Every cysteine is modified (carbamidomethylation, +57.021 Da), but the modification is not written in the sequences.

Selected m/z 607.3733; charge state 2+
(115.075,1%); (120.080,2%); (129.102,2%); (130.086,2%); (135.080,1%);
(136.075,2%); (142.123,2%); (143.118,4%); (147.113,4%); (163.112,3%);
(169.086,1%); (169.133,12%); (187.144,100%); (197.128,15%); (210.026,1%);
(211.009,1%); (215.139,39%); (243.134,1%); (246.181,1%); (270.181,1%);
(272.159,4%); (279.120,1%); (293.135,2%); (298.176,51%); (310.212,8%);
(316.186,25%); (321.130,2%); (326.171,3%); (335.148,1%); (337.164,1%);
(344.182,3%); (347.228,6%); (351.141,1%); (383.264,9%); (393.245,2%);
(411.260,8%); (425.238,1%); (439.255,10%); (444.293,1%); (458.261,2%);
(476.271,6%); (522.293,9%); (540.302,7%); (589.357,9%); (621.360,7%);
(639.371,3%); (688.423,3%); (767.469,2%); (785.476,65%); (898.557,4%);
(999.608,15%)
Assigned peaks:
147.113: y1 +K
246.181: y2 +V
347.228: y3 +T
476.271: y4 +E
589.357: y5 +I
688.423: y6 +V
785.476: y7 +P
393.245: y7^2
898.557: y8 +I
999.608: y9 +T
215.139: b2 +TL
316.186: b3 +T
129.102: y1-18
130.086: y1-17
458.261: y4-18
767.469: y7-18
197.128: b2-18
298.176: b3-18
411.260: b4-18
187.144: a2
243.134: int. IE
310.212: int. IPV
326.171: int. IET-18
344.182: int. IET
439.255: int. PVIE
540.302: int. PVIET
639.371: int. PVIETV
Assignment: TLTIPVIETVK
Match confidence: firm, 99%
Other possibilities: none in contention
Modifications: none
Theoretical neutral mass: 1212.7329 Da
Error: -0.7 ppm
Explained intensity: 85%
Cleavages seen: 9 of 10
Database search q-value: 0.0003
From protein: Band 7 protein (SEA0026, Q54705)
Taxon: Synechococcus elongatus
Neutral mass: 1212.732 Da

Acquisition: organism=Synechococcus elongatus PCC 7942 = FACHB-805. Conditions of this sample: strain: PCC 7942; material: cells; genotype: sucrose export strain (CscB-SPS); extract: streptavidin-enriched biotinylated proteins; comparison: RpaA-APEX2 bait versus parent strain without fusion. Protein cleavage by trypsin. The instrument used was Q Exactive. Fragment m/z values are singly charged equivalents where a charge could be assigned, and as recorded otherwise.